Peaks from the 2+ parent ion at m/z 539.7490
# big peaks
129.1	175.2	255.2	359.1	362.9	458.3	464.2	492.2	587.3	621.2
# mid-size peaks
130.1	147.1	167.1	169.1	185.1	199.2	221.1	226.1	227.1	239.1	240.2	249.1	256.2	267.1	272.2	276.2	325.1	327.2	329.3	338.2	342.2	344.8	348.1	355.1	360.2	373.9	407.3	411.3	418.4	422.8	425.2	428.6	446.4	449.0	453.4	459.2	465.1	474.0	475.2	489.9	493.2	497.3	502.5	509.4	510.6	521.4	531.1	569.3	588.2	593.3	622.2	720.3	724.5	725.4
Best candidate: (-17.03)-QNEHEVSPR (confident, 99%)
Modifications: ammonia loss on the N-terminus
Molecular formula: C44H67N15O17
Error: -0.5 ppm
Matched intensity: 53%
Source protein: Palmdelphin (Palmd, Q9JHU2)
Taxon: Mus musculus
Annotation: 175.2: y1, 226.1: b2, 255.2: y2-NH3, 272.2: y2, 327.2: a3, 342.2: y3-NH3, 355.1: b3, 359.1: y3, 360.2: y3 isotope, 362.9: y6++, 458.3: y4, 459.2: y4 isotope, 492.2: b4, 493.2: b4 isotope, 569.3: y5-H2O, 587.3: y5, 588.2: y5 isotope, 621.2: b5, 622.2: b5 isotope, 720.3: b6, 724.5: y6, 725.4: y6 isotope

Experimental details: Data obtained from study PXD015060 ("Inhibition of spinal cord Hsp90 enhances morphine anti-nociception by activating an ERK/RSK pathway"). Biological source: Mus musculus. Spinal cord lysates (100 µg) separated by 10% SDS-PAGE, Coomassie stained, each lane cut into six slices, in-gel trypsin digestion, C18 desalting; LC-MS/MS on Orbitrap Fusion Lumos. Sample details: material: spinal cord lysate; extract: SDS-PAGE gel slice, in-gel trypsin digest. MS used: Orbitrap Fusion Lumos. The fragment scans are low resolution (about ±0.5 m/z).